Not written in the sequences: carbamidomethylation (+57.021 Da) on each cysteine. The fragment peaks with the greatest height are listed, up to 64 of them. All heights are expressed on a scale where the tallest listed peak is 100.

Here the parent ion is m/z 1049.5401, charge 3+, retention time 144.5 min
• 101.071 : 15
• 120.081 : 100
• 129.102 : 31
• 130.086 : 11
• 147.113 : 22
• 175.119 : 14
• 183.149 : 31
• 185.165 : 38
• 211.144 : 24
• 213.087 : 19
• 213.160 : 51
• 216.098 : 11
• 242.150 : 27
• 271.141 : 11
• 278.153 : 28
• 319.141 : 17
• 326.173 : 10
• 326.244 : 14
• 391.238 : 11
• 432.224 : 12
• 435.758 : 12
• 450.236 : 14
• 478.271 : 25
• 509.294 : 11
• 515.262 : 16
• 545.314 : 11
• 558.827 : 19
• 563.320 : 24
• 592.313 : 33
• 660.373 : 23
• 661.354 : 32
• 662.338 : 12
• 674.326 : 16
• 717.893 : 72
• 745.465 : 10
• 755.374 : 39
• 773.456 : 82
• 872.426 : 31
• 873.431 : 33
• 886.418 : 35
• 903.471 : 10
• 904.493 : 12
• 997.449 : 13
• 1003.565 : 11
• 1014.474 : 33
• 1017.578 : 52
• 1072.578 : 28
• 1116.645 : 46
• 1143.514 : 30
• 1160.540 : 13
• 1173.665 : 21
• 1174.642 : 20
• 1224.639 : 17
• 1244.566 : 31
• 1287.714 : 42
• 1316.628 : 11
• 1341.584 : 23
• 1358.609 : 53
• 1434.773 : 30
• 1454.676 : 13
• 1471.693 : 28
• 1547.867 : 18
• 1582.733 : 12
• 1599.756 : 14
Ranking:
  LPPGPTPLPFVGNFLQLNTEQMYNSLMK 75%
  PLPGPTPLPFVGNFLQLNTEQMYNSLMK 20%
These differ by one swap of neighbours.
What each peak is, assuming the first:
147.113: y1+ +K
278.153: y2+ +M
391.238: y3+ +L
478.271: y4+ +S
592.313: y5+ +N
755.374: y6+ +Y
886.418: y7+ +M
1014.474: y8+ +Q
1143.514: y9+ +E
1244.566: y10+ +T
1358.609: y11+ +N
1471.693: y12+ +L
1599.756: y13+ +Q
211.144: b2+ +LP
563.320: b6+
660.373: b7+ +P
773.456: b8+ +L
1017.578: b10+ +PF
1116.645: b11+ +V
1173.665: b12+ +G
1287.714: b13+ +N
1434.773: b14+ +F
1547.867: b15+ +L
129.102: y1-H2O+
130.086: y1-NH3+
997.449: y8-NH3+
1341.584: y11-NH3+
1454.676: y12-NH3+
1582.733: y13-NH3+
545.314: b6-H2O+
183.149: a2+
745.465: a8+
216.098: NT internal
242.150: LQ internal
271.141: VGN internal
319.141: GNF internal
432.224: GNFL internal
450.236: PPGPT internal
515.262: PFVGN internal
101.071: Imm-Q
120.081: Imm-F

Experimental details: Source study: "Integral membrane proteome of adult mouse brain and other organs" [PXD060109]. The sample comes from Mus musculus. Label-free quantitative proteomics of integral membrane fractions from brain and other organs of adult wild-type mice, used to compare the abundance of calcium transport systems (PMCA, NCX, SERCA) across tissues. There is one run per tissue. Recorded for this sample: genotype: wild type; material: kidney; extract: integral membrane fraction (carbonate-extracted); time: adult. Peptides were generated by digestion with trypsin.